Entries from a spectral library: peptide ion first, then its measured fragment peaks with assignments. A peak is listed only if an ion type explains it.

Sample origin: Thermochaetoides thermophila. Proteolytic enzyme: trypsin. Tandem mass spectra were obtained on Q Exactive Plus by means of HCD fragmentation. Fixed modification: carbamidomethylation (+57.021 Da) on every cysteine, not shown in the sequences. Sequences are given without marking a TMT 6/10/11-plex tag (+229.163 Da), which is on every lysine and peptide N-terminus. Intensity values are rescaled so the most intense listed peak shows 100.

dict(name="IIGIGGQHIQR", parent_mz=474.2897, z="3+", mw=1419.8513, mzs=[513.36, 553.32, 416.26, 795.42, 110.07, 277.16, 343.25, 868.54, 303.18, 626.44, 740.49, 456.34, 175.12, 683.46, 230.17, 778.39, 398.21, 738.40, 315.26, 598.45, 468.61, 389.70, 681.38, 965.53, 840.55, 503.30, 664.35, 286.15], intensities=[100.0, 42.2, 39.9, 38.4, 32.5, 25.1, 23.7, 23.0, 23.0, 22.2, 19.1, 16.9, 16.9, 16.2, 15.4, 11.2, 10.2, 10.2, 9.8, 9.5, 9.2, 6.8, 6.7, 6.6, 6.5, 6.0, 5.9, 4.9], label=["b3", "y4", "y3", "y7", "immonium H", "y4 2+", "b1", "b7", "y2", "b4", "b6", "b2", "y1", "b5", "whole tag", "y7-NH3", "y7 2+", "y6", "a1", "a4", "prec-NH3 3+", "y7-NH3 2+", "y5", "y9", "a7", "b8 2+", "y5-NH3", "y2-NH3"])
Confidence: very high, 99%

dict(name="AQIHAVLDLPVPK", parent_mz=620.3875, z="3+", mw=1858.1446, mzs=[473.33, 539.31, 375.73, 669.45, 340.21, 425.26, 542.35, 1077.62, 110.07, 679.41, 169.13, 376.27, 750.44, 481.80, 782.53, 572.40, 897.56, 429.26, 849.51, 230.17, 197.13, 1010.64, 237.17, 595.86, 1190.71, 644.39, 514.36], intensities=[100.0, 73.1, 57.1, 46.2, 44.2, 27.2, 16.0, 11.9, 11.4, 9.8, 8.7, 7.9, 7.9, 7.7, 6.5, 5.4, 5.4, 5.2, 5.0, 4.9, 4.7, 3.5, 3.4, 3.3, 3.2, 2.9, 2.8], label=["y2", "b8 2+", "b5 2+", "y4", "b4 2+", "b6 2+", "b3", "b8", "immonium H", "b4", "internal-PV-CO", "y1", "b5", "b7 2+", "y5", "y3", "y6", "b2", "b6", "whole tag", "internal-PV", "y7", "y2 2+", "b9 2+", "b9", "b10 2+", "a3"])
Confidence: very high, 99%

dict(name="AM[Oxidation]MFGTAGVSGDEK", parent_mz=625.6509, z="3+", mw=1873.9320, mzs=[764.40, 677.37, 1012.48, 505.32, 376.27, 579.28, 620.34, 948.48, 884.42, 866.41, 230.17, 920.49, 726.35, 120.08, 783.37, 955.46, 448.24, 820.42, 746.39, 863.47, 891.46, 487.31, 719.37], intensities=[100.0, 57.3, 52.7, 41.3, 30.6, 27.2, 22.9, 22.4, 20.7, 19.0, 18.7, 18.1, 17.6, 16.6, 16.2, 11.8, 8.2, 8.0, 7.7, 6.9, 6.4, 6.0, 5.5], label=["y5", "y4", "b8", "y2", "y1", "b3", "y3", "b8-CH4SO", "b6", "b6-H2O", "whole tag", "y7", "b4", "immonium F", "b5", "b7", "b2", "b6-CH4SO", "y5-H2O", "y6", "b7-CH4SO", "y2-H2O", "b5-CH4SO"])
Confidence: high, 95%

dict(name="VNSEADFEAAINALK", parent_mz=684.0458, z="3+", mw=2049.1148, mzs=[845.42, 674.44, 120.08, 376.27, 489.36, 560.40, 230.17, 1263.60, 992.49, 659.36, 787.52, 1121.53, 730.39, 277.12, 1192.56, 858.56, 657.42, 102.05], intensities=[100.0, 74.9, 68.6, 63.1, 47.8, 28.1, 23.1, 21.3, 21.3, 20.6, 19.8, 17.2, 17.2, 15.5, 13.7, 9.6, 9.4, 6.8], label=["b6", "y4", "immonium F", "y1", "y2", "y3", "whole tag", "b10", "b7", "b4", "y5", "b8", "b5", "internal-FE", "b9", "y6", "y4-NH3", "immonium E"])
Confidence: very high, 99%

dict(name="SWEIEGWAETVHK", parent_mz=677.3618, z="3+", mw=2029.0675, mzs=[513.33, 931.47, 159.09, 376.27, 257.17, 874.45, 632.32, 745.41, 713.45, 612.40, 1117.55, 842.49, 913.53, 230.17, 1188.59, 1089.55, 110.07, 1317.63, 671.36, 1400.67, 457.27, 244.11, 306.70, 357.23, 201.09, 1418.68, 824.48, 317.20, 412.74, 421.75, 503.28, 216.11, 1156.63], intensities=[100.0, 93.0, 59.1, 56.3, 51.2, 38.1, 36.4, 32.3, 30.1, 28.8, 24.6, 21.3, 20.0, 20.0, 15.2, 12.7, 12.5, 9.6, 8.0, 7.6, 7.5, 7.4, 7.3, 7.2, 6.6, 6.1, 5.3, 5.2, 5.1, 5.1, 4.9, 4.8, 4.2], label=["y2", "b6", "immonium W", "y1", "y2 2+", "b5", "b3", "b4", "y4", "y3", "b7", "y5", "y6", "whole tag", "b8", "a7", "immonium H", "b9", "prec-H2O 3+", "b10-H2O", "y6 2+", "internal-GW", "y3 2+", "y4 2+", "internal-AE", "b10", "y5-H2O", "b1", "y5-H2O 2+", "y5 2+", "b2", "internal-GW-CO", "y8"])
Confidence: very high, 99%

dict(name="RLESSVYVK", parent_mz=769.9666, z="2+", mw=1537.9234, mzs=[761.46, 230.17, 376.27, 760.96, 1153.66, 1163.66, 911.53, 386.27, 628.40, 1135.66, 475.34, 638.41, 1064.59, 1040.58, 1146.63, 1047.56, 884.50], intensities=[100.0, 22.9, 22.9, 18.8, 14.4, 11.9, 11.5, 9.4, 9.2, 8.7, 6.7, 6.2, 5.8, 5.2, 3.7, 3.7, 2.8], label=["prec-NH3 2+", "whole tag", "y1", "prec-H2O 2+", "y8", "b8", "y6", "b1", "b3", "y8-H2O", "y2", "y3", "b7", "y7", "b8-NH3", "b7-NH3", "b6-NH3"])
Confidence: very high, 99%